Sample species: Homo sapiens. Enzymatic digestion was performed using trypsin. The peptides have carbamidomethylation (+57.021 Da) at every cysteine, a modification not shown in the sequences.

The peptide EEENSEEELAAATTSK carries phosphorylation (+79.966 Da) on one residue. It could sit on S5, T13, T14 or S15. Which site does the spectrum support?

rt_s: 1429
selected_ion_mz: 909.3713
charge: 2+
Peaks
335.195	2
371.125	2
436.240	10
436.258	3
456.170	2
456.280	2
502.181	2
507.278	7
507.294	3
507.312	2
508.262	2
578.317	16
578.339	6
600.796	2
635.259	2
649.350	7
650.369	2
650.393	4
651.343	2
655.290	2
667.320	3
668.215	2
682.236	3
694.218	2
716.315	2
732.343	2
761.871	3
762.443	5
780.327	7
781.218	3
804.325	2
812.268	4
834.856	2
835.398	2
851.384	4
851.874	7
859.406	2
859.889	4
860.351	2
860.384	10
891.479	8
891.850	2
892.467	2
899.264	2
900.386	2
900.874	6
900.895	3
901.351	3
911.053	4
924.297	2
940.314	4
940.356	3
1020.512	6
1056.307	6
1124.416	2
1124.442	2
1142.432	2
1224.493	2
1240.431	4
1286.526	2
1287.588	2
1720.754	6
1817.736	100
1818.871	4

The location is S5: EEENS[+79.9663]EEELAAATTSK. The modification must be on S5, not on T13, to fit y4 at 436.240, y6 at 578.317 and y9 at 891.479. It is S5, and not T14, that fits y4 at 436.240, y6 at 578.317 and y9 at 891.479. Fits S5, not S15: y4 at 436.240, y6 at 578.317 and y9 at 891.479.

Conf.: high
Peak annotations: y3 at 335.20 | y4 at 436.24 | y5 at 507.28 | y6 at 578.32 | y7 at 649.35 | y8 at 762.44 | y9 at 891.48 | y10 at 1020.51 | y14++ at 780.33 | b4 at 502.18 | b8 at 1056.31 | b10 at 1240.43 | b10-H3PO4 at 1142.43 | prec-H3PO4++ at 860.38 | prec-NH3++ at 900.87 | prec at 1817.74